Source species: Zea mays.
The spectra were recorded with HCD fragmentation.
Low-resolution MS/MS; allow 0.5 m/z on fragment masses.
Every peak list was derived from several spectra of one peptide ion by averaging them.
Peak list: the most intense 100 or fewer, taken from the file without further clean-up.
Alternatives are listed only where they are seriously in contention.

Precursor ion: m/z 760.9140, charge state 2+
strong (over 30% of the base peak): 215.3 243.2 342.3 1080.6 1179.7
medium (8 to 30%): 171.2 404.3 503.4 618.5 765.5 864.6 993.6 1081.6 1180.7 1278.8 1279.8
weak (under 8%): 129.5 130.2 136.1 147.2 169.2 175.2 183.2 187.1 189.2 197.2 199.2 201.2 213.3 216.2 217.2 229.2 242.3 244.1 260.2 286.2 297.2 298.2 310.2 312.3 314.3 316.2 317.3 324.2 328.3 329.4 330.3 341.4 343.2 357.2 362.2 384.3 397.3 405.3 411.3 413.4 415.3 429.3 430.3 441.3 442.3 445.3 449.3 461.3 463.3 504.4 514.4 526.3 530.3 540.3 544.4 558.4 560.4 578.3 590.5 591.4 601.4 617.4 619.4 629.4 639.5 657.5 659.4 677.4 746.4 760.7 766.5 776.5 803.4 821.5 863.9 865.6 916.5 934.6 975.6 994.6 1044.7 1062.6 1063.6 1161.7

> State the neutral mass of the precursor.
Neutral mass: 1519.813 Da; formula: (m/z − 1.00728) × 2.

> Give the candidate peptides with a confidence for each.
1. LEVVSEVFDVSGLK (confidence 99%)

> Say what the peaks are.
243.2: b2; 1080.6: y10; 1179.7: y11; 342.3: b3; 215.3: a2; 765.5: y7; 1081.6: y10 13C; 864.6: y8; 404.3: y4; 1278.8: y12; 503.4: y5; 993.6: y9; 1180.7: y11 13C; 618.5: y6; 1279.8: y12 13C; 766.5: y7 13C; 865.6: y8 13C; 317.3: y3; 441.3: b4; 994.6: y9 13C; 413.4: a4; 147.2: y1; 1062.6: y10-H2O; 619.4: y6 13C; 405.3: y4 13C; 975.6: y9-H2O; 504.4: y5 13C; 1161.7: y11-H2O; 260.2: y2; 442.3: b4 13C